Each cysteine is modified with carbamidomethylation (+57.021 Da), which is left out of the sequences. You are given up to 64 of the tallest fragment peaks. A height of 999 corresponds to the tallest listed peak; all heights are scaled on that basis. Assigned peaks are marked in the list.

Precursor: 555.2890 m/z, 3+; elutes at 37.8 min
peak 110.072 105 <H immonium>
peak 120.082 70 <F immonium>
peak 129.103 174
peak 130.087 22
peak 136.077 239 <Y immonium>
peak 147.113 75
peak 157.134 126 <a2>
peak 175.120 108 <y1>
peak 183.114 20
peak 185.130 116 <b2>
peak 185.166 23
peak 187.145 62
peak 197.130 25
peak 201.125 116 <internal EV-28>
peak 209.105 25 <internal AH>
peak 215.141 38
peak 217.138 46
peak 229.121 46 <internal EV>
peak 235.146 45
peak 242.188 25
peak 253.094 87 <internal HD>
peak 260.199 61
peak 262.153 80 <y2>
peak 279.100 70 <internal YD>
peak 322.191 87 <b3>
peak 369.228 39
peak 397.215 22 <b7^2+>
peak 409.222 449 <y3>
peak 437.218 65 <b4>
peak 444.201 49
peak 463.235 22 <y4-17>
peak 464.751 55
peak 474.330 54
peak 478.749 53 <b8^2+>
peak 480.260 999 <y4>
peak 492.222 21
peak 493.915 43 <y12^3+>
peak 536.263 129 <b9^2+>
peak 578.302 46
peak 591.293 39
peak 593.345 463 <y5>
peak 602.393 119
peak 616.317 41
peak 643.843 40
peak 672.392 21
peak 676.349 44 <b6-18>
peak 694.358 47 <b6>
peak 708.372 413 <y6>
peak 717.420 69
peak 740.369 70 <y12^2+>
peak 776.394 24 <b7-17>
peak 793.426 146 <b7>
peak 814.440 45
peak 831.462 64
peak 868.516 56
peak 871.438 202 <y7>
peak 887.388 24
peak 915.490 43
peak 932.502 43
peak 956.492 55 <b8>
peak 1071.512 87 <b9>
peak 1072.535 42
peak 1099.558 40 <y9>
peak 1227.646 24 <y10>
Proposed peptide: IAHDKEVYDIAFSR (0.99)
Chemical formula: C75H114N20O23; Monoisotopic mass: 1662.8366 Da; Mass error: +5.2 ppm; Backbone bonds with an ion: 12 of 13; Protein match: DDB1- and CUL4-associated factor 7 (DCAF7, P61962); Protein positions: 171-184; Protein's organism: Homo sapiens; Precursor neutral mass: 1662.845 Da; Order not fixed by the main ion series: I1-A2

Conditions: Biological source: Homo sapiens. Fragmentation was carried out by HCD.